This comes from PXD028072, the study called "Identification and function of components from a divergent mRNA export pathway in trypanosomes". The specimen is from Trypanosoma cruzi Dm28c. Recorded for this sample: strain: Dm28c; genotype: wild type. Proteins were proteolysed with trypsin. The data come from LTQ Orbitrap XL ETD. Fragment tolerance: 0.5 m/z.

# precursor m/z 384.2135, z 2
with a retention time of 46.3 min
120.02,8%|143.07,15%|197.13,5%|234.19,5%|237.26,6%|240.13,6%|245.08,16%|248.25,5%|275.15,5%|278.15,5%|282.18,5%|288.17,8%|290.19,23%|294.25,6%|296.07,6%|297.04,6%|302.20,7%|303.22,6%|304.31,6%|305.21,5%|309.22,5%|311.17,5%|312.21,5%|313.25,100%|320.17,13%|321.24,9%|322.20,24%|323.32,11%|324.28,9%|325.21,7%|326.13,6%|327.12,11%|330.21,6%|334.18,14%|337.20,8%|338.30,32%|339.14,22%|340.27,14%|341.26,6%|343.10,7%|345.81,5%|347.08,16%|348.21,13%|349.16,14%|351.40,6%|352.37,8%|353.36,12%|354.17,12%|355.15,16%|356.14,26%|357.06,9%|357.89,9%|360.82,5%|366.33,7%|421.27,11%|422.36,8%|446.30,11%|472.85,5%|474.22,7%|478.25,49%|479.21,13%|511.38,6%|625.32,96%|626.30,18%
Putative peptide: AAFGVFR [0.99]
PTMs: none
Calculated mass: 766.4126 Da
Error: -0.2 ppm
Share of listed intensity explained: 45%
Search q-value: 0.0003
Protein match: Multifunctional fusion protein (TCDM_06752, V5BG46)
Position in protein: 56-62
Precursor neutral mass: 766.412 Da
Peak labels: 322.20 is y(2) | 421.27 is y(3) | 478.25 is y(4) | 625.32 is y(5) | 313.25 is y(5)^2+ | 143.07 is b(2) | 290.19 is b(3) | 347.08 is b(4) | 446.30 is b(5) | 120.02 is F immonium | 479.21 is y(4) M+1 | 626.30 is y(5) M+1